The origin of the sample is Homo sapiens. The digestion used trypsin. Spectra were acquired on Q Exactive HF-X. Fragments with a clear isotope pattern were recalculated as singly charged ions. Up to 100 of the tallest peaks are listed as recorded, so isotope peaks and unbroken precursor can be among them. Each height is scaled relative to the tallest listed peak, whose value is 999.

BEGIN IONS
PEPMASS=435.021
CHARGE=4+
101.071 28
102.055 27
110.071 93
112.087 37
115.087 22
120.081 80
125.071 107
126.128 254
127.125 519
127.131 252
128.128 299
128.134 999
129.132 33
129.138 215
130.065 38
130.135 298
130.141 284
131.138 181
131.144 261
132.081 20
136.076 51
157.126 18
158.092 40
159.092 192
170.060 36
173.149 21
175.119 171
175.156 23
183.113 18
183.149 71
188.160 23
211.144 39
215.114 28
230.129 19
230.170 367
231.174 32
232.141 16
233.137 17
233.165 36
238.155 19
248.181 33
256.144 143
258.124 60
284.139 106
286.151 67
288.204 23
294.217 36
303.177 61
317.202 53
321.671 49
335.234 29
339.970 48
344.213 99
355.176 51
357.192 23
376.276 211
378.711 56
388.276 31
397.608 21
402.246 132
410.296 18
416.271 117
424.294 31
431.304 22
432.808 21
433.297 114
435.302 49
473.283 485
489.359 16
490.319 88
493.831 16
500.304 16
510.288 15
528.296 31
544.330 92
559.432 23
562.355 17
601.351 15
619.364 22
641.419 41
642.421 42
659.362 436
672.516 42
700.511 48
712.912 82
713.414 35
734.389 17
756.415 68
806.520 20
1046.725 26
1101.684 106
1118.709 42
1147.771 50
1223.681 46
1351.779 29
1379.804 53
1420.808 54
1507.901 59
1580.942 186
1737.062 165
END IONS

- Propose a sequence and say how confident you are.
  #1 (+229.16)-K(+229.16)IFRDEGGK(+229.16) | 0.99

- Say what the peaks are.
    102.06 E immonium
  112.09 R-NH3 immonium
  120.08 F immonium
  126.13 reporter
  127.13 reporter
  127.13 reporter
  128.13 reporter
  128.13 reporter
  129.13 reporter
  129.14 reporter
  130.14 reporter
  130.14 reporter
  131.14 reporter
  131.14 reporter
  230.17 tag ion
  231.17 tag ion isotope
  294.22 b1++
  335.23 b4+++
  376.28 y1
  416.27 y2-NH3
  424.29 b3++
  433.30 y2
  490.32 y3
  493.83 b4-NH3++
  559.43 a1
  601.35 y4-H2O
  619.36 y4
  672.52 a2
  700.51 b2
  734.39 y5
  1101.68 b5-NH3
  1118.71 b5
  1737.06 precursor